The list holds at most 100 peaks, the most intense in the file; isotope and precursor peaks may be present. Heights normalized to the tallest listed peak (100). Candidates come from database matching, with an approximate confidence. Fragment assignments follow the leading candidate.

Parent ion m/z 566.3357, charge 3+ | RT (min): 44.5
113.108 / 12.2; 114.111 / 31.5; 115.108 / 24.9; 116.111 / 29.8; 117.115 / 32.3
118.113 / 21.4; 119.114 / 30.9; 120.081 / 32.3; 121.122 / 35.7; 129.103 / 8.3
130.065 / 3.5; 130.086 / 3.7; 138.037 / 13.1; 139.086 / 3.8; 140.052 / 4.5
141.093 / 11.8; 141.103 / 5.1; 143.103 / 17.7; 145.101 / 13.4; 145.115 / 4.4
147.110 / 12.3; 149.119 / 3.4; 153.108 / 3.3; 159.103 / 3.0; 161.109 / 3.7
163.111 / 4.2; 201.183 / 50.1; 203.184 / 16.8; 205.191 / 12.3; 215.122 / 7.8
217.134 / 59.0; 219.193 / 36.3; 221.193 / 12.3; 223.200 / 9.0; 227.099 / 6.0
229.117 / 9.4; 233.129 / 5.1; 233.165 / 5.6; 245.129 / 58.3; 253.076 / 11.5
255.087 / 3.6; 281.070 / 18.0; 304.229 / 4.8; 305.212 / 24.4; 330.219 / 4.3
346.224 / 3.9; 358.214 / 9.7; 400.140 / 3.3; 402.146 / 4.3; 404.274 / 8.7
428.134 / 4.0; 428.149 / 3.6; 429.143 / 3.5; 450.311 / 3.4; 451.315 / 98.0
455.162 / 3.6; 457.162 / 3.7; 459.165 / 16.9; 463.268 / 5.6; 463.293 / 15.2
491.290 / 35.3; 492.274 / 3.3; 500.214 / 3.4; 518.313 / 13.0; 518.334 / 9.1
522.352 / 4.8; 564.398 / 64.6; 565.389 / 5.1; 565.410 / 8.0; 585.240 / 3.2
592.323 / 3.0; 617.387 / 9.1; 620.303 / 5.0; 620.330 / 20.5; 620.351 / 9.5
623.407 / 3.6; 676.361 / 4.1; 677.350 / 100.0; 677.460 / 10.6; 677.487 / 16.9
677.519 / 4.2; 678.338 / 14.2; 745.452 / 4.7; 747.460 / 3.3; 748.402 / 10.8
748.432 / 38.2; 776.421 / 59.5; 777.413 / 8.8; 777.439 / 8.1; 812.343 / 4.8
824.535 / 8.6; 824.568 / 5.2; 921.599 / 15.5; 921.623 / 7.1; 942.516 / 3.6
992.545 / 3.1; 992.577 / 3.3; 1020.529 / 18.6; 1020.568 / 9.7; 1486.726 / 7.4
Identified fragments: 451.315 y1+, 564.398 y2+, 677.487 y3+, 824.535 y4+, 921.599 y5+, 491.290 b1+, 620.330 b2+, 677.350 b3+, 776.421 b4+, 1020.529 b6+, 463.293 a1+, 748.432 a4+, 992.545 a6+, 358.214 PFI internal, 305.212 cleaved tag, 113.108 tag reporter, 114.111 tag reporter, 115.108 tag reporter, 116.111 tag reporter, 117.115 tag reporter, 118.113 tag reporter, 119.114 tag reporter, 121.122 tag reporter, 565.410 y2+ isotope, 777.413 b4+ isotope
Peptide call: (+304.21)-WEGVPFILK(+304.21), 95%
Chemical formula: C69[13C]14H129N17[15N]2O18
Calculated monoisotopic mass: 1696.0173 Da
Precursor mass error: -18.9 ppm
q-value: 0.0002

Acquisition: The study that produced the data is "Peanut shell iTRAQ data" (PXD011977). Sampled organism(s): Arachis hypogaea. Recorded for this sample: run type: fraction series; material: shell; extract: high-pH reversed-phase peptide fraction; itraq channels: mixed treatment conditions. The peptides result from digestion with trypsin. MS/MS acquired on TripleTOF 5600.